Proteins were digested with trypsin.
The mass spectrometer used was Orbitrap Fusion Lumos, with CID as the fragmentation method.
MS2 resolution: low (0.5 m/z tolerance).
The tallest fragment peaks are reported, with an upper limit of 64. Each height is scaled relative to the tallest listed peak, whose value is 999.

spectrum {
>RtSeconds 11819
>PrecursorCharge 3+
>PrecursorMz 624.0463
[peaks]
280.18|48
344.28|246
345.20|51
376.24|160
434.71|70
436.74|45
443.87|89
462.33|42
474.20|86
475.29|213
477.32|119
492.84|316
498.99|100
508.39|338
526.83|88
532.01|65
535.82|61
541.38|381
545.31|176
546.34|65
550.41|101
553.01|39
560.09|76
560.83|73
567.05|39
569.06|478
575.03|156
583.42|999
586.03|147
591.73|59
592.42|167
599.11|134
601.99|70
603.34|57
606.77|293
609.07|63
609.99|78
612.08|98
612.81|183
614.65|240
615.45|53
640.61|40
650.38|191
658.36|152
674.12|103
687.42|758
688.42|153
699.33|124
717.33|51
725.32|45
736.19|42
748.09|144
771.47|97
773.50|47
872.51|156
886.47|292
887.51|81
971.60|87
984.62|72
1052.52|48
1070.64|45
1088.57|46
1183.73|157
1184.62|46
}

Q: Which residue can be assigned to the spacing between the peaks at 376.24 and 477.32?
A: Spacing 101.08 -> threonine (T), residue mass 101.05.

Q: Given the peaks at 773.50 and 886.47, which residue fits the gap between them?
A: The spacing comes out at 112.97. That corresponds to leucine or isoleucine (L/I), residue mass 113.08.

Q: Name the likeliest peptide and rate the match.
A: (tmt)-AELETLPSLPITK(tmt) [confident]

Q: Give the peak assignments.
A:
344.28: y4++
376.24: y1
434.71: b6-H2O++
443.87: b6++
477.32: y2
492.84: y7++
526.83: b8-H2O++
535.82: b8++
583.42: b9-H2O++
592.42: b9++
687.42: y4
688.42: y4 isotope
748.09: b12++
773.50: b5
886.47: b6
984.62: y7
1052.52: b8-H2O
1070.64: b8
1183.73: b9
1184.62: b9 isotope

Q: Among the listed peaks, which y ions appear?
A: y1, y2, y4 and y7.